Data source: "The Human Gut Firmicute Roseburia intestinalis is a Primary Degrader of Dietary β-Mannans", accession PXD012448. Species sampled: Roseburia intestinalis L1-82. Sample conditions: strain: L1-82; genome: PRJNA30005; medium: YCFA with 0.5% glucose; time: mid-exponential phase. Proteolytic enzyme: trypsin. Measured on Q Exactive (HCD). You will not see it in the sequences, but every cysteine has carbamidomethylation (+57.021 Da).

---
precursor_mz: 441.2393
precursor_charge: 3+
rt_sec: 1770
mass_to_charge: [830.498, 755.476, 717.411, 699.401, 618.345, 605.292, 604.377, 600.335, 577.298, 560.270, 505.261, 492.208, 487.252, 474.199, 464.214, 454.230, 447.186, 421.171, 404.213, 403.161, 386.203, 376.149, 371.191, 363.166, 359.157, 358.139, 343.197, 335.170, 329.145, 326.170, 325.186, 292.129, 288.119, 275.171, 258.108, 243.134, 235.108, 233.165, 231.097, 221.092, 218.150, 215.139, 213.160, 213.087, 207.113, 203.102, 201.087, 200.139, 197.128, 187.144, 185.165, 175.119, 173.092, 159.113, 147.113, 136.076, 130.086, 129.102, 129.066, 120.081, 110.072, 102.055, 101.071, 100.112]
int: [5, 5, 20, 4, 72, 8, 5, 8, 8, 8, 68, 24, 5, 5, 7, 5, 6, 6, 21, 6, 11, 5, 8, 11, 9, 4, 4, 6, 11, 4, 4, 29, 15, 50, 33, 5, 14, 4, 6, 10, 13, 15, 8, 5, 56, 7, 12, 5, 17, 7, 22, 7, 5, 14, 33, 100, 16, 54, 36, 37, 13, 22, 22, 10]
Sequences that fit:
- AYGAEIVLTEGAK, 0.99
Mods: none; Monoisotopic mass: 1320.6925 Da; Precursor error: +2.7 ppm; Bonds covered: 11 of 12; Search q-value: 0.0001; Protein match: cysteine synthase (cysK, C7GAZ8); Species: Roseburia intestinalis; Residues the ladder does not order: A1-Y2
Matched peaks: 147.113: y1 +K, 218.150: y2 +A, 275.171: y3 +G, 404.213: y4 +E, 505.261: y5 +T, 618.345: y6 +L, 717.411: y7 +V, 830.498: y8 +I, 235.108: b2 +AY, 292.129: b3 +G, 363.166: b4 +A, 492.208: b5 +E, 605.292: b6 +I, 129.102: y1-H2O, 130.086: y1-NH3, 200.139: y2-H2O, 386.203: y4-H2O, 487.252: y5-H2O, 600.335: y6-H2O, 699.401: y7-H2O, 474.199: b5-H2O, 207.113: a2, 335.170: a4, 464.214: a5, 577.298: a6, 101.071: internal GA-CO, 129.066: internal GA, 173.092: internal AE-CO, 185.165: internal IV-CO, 187.144: internal LT-CO, 197.128: internal LT-H2O, 201.087: internal AE, 203.102: internal TE-CO, 213.087: internal TE-H2O, 213.160: internal IV, 215.139: internal LT, 221.092: internal YG, 231.097: internal TE, 243.134: internal EI, 258.108: internal GAE, 288.119: internal TEG, 359.157: internal TEGA, 371.191: internal GAEI, 421.171: internal YGAE, 102.055: imm(E), 136.076: imm(Y)